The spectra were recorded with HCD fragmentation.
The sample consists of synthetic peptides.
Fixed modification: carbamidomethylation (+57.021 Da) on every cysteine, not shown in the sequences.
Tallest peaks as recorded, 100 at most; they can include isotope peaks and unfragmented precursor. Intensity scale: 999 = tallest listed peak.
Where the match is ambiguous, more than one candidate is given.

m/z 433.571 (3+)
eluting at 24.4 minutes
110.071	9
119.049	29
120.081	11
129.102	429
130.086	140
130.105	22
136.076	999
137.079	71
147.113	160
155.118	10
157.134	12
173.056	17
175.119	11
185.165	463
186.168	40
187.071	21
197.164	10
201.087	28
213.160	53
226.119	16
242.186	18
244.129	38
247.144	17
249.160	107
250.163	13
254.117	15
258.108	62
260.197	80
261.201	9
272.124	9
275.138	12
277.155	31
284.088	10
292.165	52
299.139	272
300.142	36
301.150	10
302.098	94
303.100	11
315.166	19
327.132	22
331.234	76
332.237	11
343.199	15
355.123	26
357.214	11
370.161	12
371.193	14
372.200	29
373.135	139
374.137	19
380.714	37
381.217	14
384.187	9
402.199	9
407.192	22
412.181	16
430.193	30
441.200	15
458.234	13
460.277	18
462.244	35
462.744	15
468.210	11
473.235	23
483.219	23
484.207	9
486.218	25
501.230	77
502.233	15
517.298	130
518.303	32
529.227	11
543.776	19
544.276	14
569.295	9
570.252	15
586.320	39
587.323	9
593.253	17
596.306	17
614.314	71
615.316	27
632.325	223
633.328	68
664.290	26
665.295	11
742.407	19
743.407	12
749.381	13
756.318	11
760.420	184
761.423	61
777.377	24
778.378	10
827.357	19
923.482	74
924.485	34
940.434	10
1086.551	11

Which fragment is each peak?
y1-H2O at 129.102, y1-NH3 at 130.086, y1-H2O iso1 at 130.105, imm. Y at 136.076, imm. Y iso1 at 137.079, y1 at 147.113, internal-DG at 173.056, a2 at 185.165, a2 iso1 at 186.168, internal-GE at 187.071, internal-EA at 201.087, b2 at 213.160, y2-H2O at 242.186, internal-KD at 244.129, internal-IY-CO at 249.160, internal-IY-CO iso1 at 250.163, internal-GEA at 258.108, y2 at 260.197, y2 iso1 at 261.201, internal-IY at 277.155, internal-DGE-H2O at 284.088, internal-YK at 292.165, internal-YY-CO at 299.139, internal-YY-CO iso1 at 300.142, internal-KDG at 301.150, internal-DGE at 302.098, internal-DGE iso1 at 303.100, internal-YY at 327.132, y3 at 331.234, y3 iso1 at 332.237, internal-GEAL at 371.193, y7-NH3++ at 372.200, internal-DGEA at 373.135, internal-DGEA iso1 at 374.137, y7++ at 380.714, y7++ iso1 at 381.217, internal-YKD at 407.192, internal-KDGE at 430.193, y4 at 460.277, y8++ at 462.244, y8++ iso1 at 462.744, y5 at 517.298, y5 iso1 at 518.303, y9++ at 543.776, y9++ iso1 at 544.276, internal-YYKD at 570.252, y6-H2O at 614.314, y6-H2O iso1 at 615.316, y6 at 632.325, y6 iso1 at 633.328, y7-H2O at 742.407, y7-H2O iso1 at 743.407, y7 at 760.420, y7 iso1 at 761.423, y8 at 923.482, y8 iso1 at 924.485, y9 at 1086.551

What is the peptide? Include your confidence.
VIYYKDGEALK [near certain, 99%]

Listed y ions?
y1, y2, y3, y4, y5, y6, y7, y8 and y9.